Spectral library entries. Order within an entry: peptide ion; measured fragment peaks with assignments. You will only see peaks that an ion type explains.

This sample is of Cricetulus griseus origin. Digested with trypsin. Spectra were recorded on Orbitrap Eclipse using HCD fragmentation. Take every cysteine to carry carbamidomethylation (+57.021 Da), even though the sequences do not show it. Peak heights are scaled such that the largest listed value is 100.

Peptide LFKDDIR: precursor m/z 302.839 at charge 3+
[120.081] 100.00 "Imm-F"
[158.093] 2.94 "y1-NH3"
[175.119] 8.65 "y1"
[233.166] 3.49 "a2"
[288.203] 37.43 "y2"
[315.167] 7.56 "y5-NH3++"
[323.678] 13.37 "y5++"
[359.156] 3.03 "internal-KDD"
[397.220] 37.06 "y6++"
[403.231] 4.28 "y3"
[506.224] 3.89 "internal-FKDD"
[518.253] 26.49 "y4"
[646.361] 17.86 "y5"
Confidence in the match: 99%

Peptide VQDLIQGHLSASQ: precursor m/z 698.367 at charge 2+
[147.076] 68.37 "y1"
[200.140] 14.76 "a2"
[211.108] 39.26 "b2-NH3"
[217.082] 14.78 "y2-NH3"
[228.134] 96.74 "b2"
[234.108] 66.72 "y2"
[308.168] 18.42 "internal-GHL"
[343.161] 100.00 "b3"
[357.176] 24.62 "internal-QDL"
[428.252] 13.42 "a4"
[456.245] 32.93 "b4"
[642.318] 16.19 "y6"
[809.395] 32.18 "y8-H2O"
[810.377] 34.34 "y8-NH3"
[827.401] 55.62 "y8"
[940.476] 63.86 "y9"
[1053.562] 28.84 "y10"
[1168.590] 85.84 "y11"
Confidence in the match: 90%

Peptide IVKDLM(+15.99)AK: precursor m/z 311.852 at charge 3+
[104.053] 47.80 "Imm-M"
[129.102] 100.00 "y1-H2O"
[130.086] 5.26 "y1-NH3"
[147.112] 7.15 "y1"
[185.164] 8.87 "a2"
[201.123] 52.29 "y2-NH3"
[218.150] 7.03 "y2"
[329.199] 8.18 "y6-CH4SO++"
[352.688] 22.40 "y6-NH3++"
[361.197] 27.32 "y6++"
[378.731] 9.04 "y7-CH4SO++"
[410.732] 22.40 "y7++"
[478.271] 6.41 "y4"
[529.299] 13.57 "y5-CH4SO"
[593.295] 37.38 "y5"
[721.391] 14.61 "y6"
Confidence in the match: 99%